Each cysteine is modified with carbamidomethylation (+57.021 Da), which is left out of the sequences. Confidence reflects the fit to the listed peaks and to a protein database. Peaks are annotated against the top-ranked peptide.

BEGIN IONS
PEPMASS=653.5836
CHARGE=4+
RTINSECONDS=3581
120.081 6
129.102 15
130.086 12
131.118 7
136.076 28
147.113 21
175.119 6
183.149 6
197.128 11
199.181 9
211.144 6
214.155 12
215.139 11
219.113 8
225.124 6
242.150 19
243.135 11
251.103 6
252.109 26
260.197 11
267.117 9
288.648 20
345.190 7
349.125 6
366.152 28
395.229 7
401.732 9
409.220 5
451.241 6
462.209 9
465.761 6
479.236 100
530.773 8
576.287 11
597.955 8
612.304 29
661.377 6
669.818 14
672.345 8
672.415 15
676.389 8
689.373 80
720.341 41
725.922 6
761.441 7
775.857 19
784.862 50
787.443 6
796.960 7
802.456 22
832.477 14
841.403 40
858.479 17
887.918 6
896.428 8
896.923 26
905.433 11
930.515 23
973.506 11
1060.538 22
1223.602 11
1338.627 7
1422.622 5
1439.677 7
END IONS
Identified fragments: 129.102 [y1-18]; 130.086 [y1-17]; 136.076 [imm(Y)]; 147.113 [y1]; 183.149 [int. IP-28]; 211.144 [int. IP]; 214.155 [int. LQ-28]; 215.139 [int. IE-28]; 225.124 [int. IE-18]; 242.150 [int. LQ]; 243.135 [int. IE]; 251.103 [int. YS]; 252.109 [b2]; 260.197 [y2]; 288.648 [b5(2+)]; 345.190 [b6(2+)]; 349.125 [b3-17]; 366.152 [b3]; 401.732 [b7(2+)]; 451.241 [a4]; 462.209 [b4-17]; 465.761 [b8(2+)]; 479.236 [b4]; 530.773 [y9(2+)]; 576.287 [b5]; 612.304 [y10(2+)]; 661.377 [a6]; 669.818 [y11(2+)]; 672.345 [b6-17]; 672.415 [y5]; 689.373 [b6]; 720.341 [y12(2+)]; 775.857 [y13-18(2+)]; 784.862 [y13(2+)]; 787.443 [y6]; 802.456 [b7]; 841.403 [y14(2+)]; 858.479 [y7]; 896.428 [y15-18(2+)]; 896.923 [y15-17(2+)]; 905.433 [y15(2+)]; 930.515 [b8]; 973.506 [y8]; 1060.538 [y9]; 1223.602 [y10]; 1338.627 [y11]; 1439.677 [y12]
ID: NHNIPLLQIETDYSDADRQQIK
Estimated probability: 0.99
Next best: nothing close
Modified residues: none | Formula: C112H179N33O39 | Calculated mass: 2610.3038 Da | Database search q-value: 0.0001 | Protein match: 2-hydroxyacyl-CoA dehydratase (GQ588_12615, A0A857DJ96) | Taxon: Dehalobacter restrictus | Precursor neutral mass: 2610.305 Da | Residues whose order the peaks leave open: N1-H2, R18-Q20

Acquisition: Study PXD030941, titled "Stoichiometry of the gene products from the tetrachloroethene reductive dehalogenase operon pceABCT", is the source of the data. The sample material stems from Dehalobacter restrictus. The peptides come from proteins digested with trypsin. MS2 spectra: HCD, acquired on Orbitrap Exploris 480.